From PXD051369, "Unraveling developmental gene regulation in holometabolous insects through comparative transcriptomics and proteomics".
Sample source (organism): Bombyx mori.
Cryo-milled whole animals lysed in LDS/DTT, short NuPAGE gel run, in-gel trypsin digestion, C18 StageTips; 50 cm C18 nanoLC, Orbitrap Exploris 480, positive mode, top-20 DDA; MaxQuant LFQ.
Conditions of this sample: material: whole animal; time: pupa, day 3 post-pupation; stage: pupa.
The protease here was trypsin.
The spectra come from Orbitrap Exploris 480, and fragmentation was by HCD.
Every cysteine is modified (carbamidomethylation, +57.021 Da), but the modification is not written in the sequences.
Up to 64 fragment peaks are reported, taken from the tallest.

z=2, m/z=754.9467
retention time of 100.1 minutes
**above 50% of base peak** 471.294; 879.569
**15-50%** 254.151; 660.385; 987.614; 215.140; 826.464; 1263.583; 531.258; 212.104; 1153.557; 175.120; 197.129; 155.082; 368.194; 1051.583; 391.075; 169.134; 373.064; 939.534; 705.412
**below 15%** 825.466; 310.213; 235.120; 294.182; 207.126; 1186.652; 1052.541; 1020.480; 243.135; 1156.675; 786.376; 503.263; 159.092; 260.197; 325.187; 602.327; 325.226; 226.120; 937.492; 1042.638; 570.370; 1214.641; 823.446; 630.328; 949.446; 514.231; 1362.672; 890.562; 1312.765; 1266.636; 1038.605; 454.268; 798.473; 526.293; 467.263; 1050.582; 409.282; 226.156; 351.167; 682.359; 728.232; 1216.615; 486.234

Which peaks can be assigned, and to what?
* 169.134 = a2
* 197.129 = b2
* 226.156 = a3
* 254.151 = b3
* 260.197 = y2
* 310.213 = internal PVL
* 325.187 = internal PNL
* 368.194 = internal PGVN
* 409.282 = internal PVLV
* 454.268 = y4-17
* 467.263 = b5
* 471.294 = y4
* 531.258 = internal PGVNY
* 630.328 = b6
* 705.412 = y13^2
* 879.569 = y8
* 939.534 = b9
* 1038.605 = b10
* 1042.638 = y9
* 1156.675 = y10
* 1312.765 = y12

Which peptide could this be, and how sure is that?
VPGVNYPVLVPNLK 99%

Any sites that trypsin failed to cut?
Zero missed sites.